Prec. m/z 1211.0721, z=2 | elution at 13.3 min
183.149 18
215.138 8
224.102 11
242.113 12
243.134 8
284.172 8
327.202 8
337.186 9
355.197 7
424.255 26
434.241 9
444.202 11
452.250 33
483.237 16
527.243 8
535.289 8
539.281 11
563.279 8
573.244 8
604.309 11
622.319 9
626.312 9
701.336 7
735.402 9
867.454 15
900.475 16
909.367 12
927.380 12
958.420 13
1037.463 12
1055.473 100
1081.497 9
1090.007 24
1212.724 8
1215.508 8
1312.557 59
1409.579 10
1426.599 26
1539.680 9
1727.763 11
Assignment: LEPSGPISTINPC(+57.02)PPC(+57.02)KEC(+57.02)HK [very strong, 99%]
Modifications: carbamidomethylation on C13, carbamidomethylation on C16 and carbamidomethylation on C19
Chemical formula: C102H165N29O33S3
Theoretical neutral mass: 2420.1287 Da
Precursor neutral mass: 2420.130 Da
Assigned peaks:
183.149 18 ?
215.138 8 a(2)
224.102 11 internal-PSG-18
242.113 12 internal-PSG
243.134 8 b(2)
284.172 8 y(2)
327.202 8 ?
337.186 9 ?
355.197 7 internal-SGPI
424.255 26 ?
434.241 9 ?
444.202 11 y(3)
452.250 33 internal-PSGPI
483.237 16 internal-PPC(+57.02)K
527.243 8 ?
535.289 8 ?
539.281 11 internal-PSGPIS
563.279 8 b(6)-18
573.244 8 y(4)
604.309 11 ?
622.319 9 ?
626.312 9 ?
701.336 7 y(5)
735.402 9 ?
867.454 15 ?
900.475 16 ?
909.367 12 ?
927.380 12 ?
958.420 13 y(7)
1037.463 12 y(8)-18
1055.473 100 y(8)
1081.497 9 y(19)-17^2+
1090.007 24 y(19)^2+
1212.724 8 ?
1215.508 8 y(9)
1312.557 59 y(10)
1409.579 10 y(11)-17
1426.599 26 y(11)
1539.680 9 y(12)
1727.763 11 y(14)

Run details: The protein sample was treated with trypsin for digestion. The spectra come from Q Exactive, and fragmentation was by HCD.